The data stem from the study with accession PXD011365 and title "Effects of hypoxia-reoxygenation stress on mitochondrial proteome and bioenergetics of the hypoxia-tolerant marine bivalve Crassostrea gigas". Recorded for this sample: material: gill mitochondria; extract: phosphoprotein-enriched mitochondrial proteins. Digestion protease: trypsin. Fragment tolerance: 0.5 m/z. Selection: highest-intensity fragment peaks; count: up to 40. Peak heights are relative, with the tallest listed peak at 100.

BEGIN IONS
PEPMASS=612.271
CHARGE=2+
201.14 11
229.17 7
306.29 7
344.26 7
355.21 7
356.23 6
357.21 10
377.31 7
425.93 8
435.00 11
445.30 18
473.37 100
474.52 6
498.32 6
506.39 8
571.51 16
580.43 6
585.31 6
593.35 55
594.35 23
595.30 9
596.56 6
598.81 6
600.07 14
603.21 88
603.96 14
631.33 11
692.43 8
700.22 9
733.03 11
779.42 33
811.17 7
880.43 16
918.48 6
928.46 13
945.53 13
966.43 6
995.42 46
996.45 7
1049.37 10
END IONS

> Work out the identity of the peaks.
- 603.21: prec-H2O 2+
- 593.35: y5
- 995.42: y8
- 779.42: y6
- 594.35: y5 isotope
- 445.30: b4
- 880.43: y7
- 631.33: b5
- 201.14: a2
- 1049.37: b9
- 506.39: y4
- 377.31: y3
- 229.17: b2
- 996.45: y8 isotope
- 344.26: b3
- 306.29: y2
- 498.32: y8 2+
- 918.48: b8

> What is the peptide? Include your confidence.
#1 DIDTWSEAMR: high, 99%

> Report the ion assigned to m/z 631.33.
m/z 631.33: b5, the first 5 residues (DIDTW), charge 1+.

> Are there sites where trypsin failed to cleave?
It has none.

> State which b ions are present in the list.
b2, b3, b4, b5, b8 and b9.

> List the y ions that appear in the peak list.
y2, y3, y4, y5, y6, y7 and y8.